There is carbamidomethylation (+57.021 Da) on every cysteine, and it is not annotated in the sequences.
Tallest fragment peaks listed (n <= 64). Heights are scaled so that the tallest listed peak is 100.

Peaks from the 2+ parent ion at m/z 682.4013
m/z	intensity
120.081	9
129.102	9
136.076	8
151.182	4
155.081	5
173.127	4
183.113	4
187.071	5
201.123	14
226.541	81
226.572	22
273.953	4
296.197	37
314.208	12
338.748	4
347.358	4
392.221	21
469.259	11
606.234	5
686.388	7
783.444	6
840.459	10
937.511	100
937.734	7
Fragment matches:
* 155.081 = internal PG
* 173.127 = a_2+
* 183.113 = b_2-H2O+
* 201.123 = b_2+
* 296.197 = b_3-H2O+
* 314.208 = b_3+
* 392.221 = y_7++
* 469.259 = y_9++
* 686.388 = y_6+
* 783.444 = y_7+
* 840.459 = y_8+
* 937.511 = y_9+
Best candidate: LSIIPGPPIEATR
How sure: firm
PTMs: none
Chemical formula: C62H106N16O18
Explained intensity: 59%
Source protein: Enhancer of mRNA-decapping protein 4 WD40 repeat region domain-containing protein (FOMPIDRAFT_1026825, S8ESN7)
Location: 1347-1359
Order not fixed by the main ion series: L1-S2, P8-R13

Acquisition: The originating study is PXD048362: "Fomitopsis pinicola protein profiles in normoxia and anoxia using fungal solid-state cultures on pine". Sample source (organism): Fomitopsis pinicola. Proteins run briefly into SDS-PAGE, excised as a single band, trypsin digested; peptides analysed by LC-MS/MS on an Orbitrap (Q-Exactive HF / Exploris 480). Digest: trypsin. Acquired on Orbitrap Exploris 480.